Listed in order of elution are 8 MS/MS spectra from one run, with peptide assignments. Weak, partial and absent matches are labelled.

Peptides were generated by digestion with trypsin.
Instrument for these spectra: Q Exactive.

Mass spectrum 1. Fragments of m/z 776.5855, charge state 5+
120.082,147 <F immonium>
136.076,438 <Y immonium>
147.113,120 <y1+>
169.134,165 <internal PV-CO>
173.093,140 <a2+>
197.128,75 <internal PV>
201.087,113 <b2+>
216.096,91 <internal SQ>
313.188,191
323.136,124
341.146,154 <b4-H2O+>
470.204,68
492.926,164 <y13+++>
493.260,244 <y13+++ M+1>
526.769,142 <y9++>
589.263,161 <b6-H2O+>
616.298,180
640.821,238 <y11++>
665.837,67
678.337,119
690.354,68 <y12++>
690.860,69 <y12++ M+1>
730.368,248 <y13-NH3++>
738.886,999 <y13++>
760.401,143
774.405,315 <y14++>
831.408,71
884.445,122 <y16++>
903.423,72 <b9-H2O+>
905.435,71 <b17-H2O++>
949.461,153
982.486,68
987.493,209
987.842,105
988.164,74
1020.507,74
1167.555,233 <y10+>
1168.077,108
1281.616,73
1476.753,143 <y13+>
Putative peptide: EAASFTSQVIIM[+15.9949]NHPGQIGNGYAPVLDC[+57.0215]HTSHIAVK, probability 0.85
Molecular formula: C169H264N48O53S2
Bonds covered: 9 of 35

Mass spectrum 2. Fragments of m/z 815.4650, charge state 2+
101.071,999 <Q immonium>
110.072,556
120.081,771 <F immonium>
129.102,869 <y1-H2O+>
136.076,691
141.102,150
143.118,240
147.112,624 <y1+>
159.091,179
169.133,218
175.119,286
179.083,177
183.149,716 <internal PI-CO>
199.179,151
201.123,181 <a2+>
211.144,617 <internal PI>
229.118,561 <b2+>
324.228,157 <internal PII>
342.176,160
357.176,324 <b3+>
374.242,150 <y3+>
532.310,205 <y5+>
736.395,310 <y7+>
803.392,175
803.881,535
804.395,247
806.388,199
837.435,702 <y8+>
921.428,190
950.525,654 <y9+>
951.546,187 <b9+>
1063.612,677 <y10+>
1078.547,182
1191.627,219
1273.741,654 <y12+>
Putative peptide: LDQPIILTGFSALNK, probability 0.99
Molecular formula: C75H124N18O22
Bonds covered: 10 of 14

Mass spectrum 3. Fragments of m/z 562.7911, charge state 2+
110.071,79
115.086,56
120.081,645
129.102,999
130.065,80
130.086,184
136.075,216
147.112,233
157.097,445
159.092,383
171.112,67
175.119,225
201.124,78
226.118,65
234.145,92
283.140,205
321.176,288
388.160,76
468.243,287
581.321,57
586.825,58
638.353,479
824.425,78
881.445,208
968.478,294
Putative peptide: no peptide assigned

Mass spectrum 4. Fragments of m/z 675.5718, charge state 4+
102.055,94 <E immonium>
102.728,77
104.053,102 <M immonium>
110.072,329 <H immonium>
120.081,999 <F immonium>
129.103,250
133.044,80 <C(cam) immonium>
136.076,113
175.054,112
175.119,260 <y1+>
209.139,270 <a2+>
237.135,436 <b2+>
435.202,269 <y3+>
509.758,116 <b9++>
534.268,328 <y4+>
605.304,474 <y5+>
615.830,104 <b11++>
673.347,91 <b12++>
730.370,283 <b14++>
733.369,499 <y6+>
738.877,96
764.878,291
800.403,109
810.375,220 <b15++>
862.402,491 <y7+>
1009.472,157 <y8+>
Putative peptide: HVIDTMALHVLDGGC[+57.0215]AFEQAVMER, probability 0.99
Molecular formula: C115H183N33O36S3
Bonds covered: 13 of 23

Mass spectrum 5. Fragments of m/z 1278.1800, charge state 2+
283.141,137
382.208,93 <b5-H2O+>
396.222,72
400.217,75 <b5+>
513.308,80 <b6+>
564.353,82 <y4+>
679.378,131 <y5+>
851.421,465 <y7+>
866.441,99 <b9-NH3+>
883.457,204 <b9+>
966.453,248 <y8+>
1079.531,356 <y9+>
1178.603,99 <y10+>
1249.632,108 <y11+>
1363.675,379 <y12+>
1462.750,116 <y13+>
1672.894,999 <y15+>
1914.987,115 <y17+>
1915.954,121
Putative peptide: AAVSALQNQPIVNAVIDGDDIIYR, probability 0.99
Molecular formula: C112H183N31O37
Bonds covered: 13 of 23

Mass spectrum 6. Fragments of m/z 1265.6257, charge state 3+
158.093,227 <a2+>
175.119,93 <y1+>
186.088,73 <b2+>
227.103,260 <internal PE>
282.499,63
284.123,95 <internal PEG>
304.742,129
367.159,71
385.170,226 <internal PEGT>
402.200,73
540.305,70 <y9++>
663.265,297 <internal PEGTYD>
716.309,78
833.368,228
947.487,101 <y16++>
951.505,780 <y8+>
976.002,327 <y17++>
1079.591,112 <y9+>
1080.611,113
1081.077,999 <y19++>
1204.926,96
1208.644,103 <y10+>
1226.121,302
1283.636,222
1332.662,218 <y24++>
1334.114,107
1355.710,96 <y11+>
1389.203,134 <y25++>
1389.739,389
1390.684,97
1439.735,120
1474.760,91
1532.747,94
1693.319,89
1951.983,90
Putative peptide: NAPEGTYDAVIVDSSDPIGPAQELFEKPFFQSVAR, probability 0.90
Molecular formula: C171H256N42O56
Bonds covered: 11 of 34

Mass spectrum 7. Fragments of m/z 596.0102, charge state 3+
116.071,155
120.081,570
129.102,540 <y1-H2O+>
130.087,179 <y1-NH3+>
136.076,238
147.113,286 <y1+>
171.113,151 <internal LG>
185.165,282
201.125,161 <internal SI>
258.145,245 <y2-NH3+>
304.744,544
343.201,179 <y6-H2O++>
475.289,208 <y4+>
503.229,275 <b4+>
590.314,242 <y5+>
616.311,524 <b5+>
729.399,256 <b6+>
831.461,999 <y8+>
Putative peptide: C[+57.0215]ITQLLLLGAIDSIQK, probability 0.90
Molecular formula: C79H140N20O24S
Bonds covered: 7 of 15

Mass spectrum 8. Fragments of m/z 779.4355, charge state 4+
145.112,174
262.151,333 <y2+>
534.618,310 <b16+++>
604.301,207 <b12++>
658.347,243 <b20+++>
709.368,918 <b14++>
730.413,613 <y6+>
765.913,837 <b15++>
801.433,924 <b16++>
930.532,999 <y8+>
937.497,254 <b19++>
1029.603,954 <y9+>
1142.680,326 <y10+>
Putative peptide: GGHAALPHHTIDPILAASNVIVSLQQLVSR, probability 0.90
Molecular formula: C138H228N42O40
Bonds covered: 10 of 29